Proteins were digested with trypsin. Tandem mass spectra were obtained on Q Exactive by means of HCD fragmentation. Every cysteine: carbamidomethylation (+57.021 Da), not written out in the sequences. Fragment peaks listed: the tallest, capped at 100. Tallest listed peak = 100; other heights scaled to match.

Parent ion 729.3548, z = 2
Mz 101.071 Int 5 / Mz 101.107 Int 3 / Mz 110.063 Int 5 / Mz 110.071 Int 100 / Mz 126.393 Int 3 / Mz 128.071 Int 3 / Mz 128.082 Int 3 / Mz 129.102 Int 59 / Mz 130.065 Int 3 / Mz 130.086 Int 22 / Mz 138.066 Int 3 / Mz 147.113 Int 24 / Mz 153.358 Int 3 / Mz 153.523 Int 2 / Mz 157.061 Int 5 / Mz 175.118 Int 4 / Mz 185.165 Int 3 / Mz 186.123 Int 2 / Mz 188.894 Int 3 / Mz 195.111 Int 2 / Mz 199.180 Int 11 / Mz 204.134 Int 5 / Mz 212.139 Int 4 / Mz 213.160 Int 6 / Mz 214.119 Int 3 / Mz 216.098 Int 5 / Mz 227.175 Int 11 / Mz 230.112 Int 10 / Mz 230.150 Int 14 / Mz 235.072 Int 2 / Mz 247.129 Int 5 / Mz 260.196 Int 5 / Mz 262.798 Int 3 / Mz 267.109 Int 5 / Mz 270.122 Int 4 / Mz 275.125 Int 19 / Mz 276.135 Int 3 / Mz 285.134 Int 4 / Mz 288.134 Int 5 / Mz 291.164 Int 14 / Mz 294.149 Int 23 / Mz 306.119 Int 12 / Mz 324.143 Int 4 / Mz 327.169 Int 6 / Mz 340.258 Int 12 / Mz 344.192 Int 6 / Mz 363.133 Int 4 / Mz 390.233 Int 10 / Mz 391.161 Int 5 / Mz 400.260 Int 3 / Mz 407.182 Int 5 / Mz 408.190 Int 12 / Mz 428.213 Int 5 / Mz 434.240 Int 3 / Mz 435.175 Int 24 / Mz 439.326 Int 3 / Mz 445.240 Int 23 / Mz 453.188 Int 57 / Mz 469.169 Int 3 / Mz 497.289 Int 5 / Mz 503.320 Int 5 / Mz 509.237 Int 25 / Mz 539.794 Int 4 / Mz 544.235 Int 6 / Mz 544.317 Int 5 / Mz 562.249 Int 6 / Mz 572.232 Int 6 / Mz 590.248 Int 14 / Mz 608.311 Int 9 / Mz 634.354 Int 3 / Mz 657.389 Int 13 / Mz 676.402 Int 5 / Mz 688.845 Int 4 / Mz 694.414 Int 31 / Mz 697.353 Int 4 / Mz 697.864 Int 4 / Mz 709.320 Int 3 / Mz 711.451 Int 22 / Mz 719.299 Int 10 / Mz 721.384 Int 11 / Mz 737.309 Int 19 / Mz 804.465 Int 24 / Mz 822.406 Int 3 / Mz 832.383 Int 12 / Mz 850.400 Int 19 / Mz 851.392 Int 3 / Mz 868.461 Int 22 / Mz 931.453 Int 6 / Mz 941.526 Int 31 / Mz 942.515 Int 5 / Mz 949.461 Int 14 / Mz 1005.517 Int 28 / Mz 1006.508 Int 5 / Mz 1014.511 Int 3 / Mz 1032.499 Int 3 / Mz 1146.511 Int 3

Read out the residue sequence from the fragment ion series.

The precursor is at m/z 729.3548, its charge is 2+, and its neutral mass is 1456.695 Da.

The y-ion series, read from the C-terminus, with a start of 19.018 (water plus a proton):
y1 147.113: +128.095 = K
y2 294.149: +147.036 = M(+15.99)
y3 408.190: +114.041 = N
y4 509.237: +101.047 = T
y5 608.311: +99.074 = V
y6 721.384: +113.073 = L/I
y7 868.461: +147.077 = F
y8 1005.517: +137.056 = H
Mass difference, last y ion to MH+: 452.19 = residues not identified by this step

In the b series, reading runs from the N-terminus and begins at a proton (1.007):
b(n) 453.188: +452.181 = residues not identified by this step
b(n) 590.248: +137.060 = H
b(n) 737.309: +147.061 = F
b(n) 850.400: +113.091 = L/I
b(n) 949.461: +99.061 = V

Partial sequence: (452.181 Da)HFLVTNM[Oxidation]K. Mass does not tell L from I, so L stands for either.

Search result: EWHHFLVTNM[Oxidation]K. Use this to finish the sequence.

EWH weighs 452.181, for the gap of 452.181.
Whole peptide: calculated 1456.692 Da, measured 1456.695.

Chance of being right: 0.99
Ion assignments: 101.107 = Imm-K, 110.071 = Imm-H, 129.102 = y1-H2O, 130.086 = y1-NH3, 147.113 = y1, 185.165 = internal LV-CO, 213.160 = internal LV, 216.098 = internal TN, 230.150 = y2-CH4SO, 247.129 = internal HH-CO, 275.125 = internal HH, 276.135 = y2-H2O, 285.134 = internal HF, 288.134 = a2, 294.149 = y2, 324.143 = internal WH, 344.192 = y3-CH4SO, 363.133 = internal TNM[Oxidation], 391.161 = y3-NH3, 408.190 = y3, 435.175 = b3-H2O, 445.240 = y4-CH4SO, 453.188 = b3, 497.289 = internal HFLV, 509.237 = y4, 562.249 = a4, 572.232 = b4-H2O, 590.248 = b4, 608.311 = y5, 657.389 = y6-CH4SO, 697.353 = prec-CH4SO^2+, 709.320 = a5, 719.299 = b5-H2O, 721.384 = y6, 737.309 = b5, 804.465 = y7-CH4SO, 822.406 = a6, 832.383 = b6-H2O, 850.400 = b6, 868.461 = y7, 931.453 = b7-H2O, 949.461 = b7, 1005.517 = y8, 1032.499 = b8-H2O